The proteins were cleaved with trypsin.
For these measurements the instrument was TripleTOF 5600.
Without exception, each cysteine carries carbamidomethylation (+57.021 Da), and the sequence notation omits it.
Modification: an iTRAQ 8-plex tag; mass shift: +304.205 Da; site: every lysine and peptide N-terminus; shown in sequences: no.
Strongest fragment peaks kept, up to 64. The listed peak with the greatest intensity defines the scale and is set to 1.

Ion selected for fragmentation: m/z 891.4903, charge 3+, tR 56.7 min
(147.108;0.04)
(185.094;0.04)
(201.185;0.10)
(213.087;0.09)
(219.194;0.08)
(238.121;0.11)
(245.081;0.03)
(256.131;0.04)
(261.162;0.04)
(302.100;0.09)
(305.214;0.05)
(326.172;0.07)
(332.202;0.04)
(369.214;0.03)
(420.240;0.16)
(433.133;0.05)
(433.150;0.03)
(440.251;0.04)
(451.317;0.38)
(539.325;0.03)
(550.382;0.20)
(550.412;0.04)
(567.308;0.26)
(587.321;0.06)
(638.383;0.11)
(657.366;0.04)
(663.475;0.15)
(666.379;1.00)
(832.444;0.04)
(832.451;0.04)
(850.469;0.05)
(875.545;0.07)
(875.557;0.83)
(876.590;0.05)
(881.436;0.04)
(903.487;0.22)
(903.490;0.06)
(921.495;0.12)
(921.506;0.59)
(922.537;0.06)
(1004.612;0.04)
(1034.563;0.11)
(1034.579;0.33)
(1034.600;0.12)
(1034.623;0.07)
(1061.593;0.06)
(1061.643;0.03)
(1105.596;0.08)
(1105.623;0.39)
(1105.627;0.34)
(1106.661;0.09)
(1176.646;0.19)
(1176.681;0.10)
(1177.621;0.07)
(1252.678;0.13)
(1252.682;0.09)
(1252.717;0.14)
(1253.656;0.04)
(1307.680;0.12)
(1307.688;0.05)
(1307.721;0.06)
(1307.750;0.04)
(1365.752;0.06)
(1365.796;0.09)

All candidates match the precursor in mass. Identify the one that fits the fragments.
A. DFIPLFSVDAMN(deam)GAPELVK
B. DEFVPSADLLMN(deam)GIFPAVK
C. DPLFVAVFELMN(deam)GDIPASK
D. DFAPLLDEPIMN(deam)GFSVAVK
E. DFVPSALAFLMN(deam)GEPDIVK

Choice E (DFVPSALAFLMN(deam)GEPDIVK). Ion types: b and y; matched: 5 for A, 3 for B, 2 for C, 4 for D and 16 for E.

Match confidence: fairly high
Peak labels: PS internal at 185.094 | PD internal at 213.087 | PSA internal at 256.131 | FL internal at 261.162 | N(deam)GE internal at 302.100 | tag ion at 305.214 | PDI internal at 326.172 | PSAL internal at 369.214 | b1 at 420.240 | PSALA internal at 440.251 | y1 at 451.317 | y2 at 550.382 | b2 at 567.308 | PSALAF internal at 587.321 | a3 at 638.383 | y3 at 663.475 | b3 at 666.379 | b5-H2O at 832.451 | b5 at 850.469 | y5 at 875.545 | b6-H2O at 903.487 | b6 at 921.495 | y6 at 1004.612 | b7 at 1034.579 | b8 at 1105.623 | y8 at 1176.646 | b9 at 1252.682 | y9 at 1307.680 | b10 at 1365.752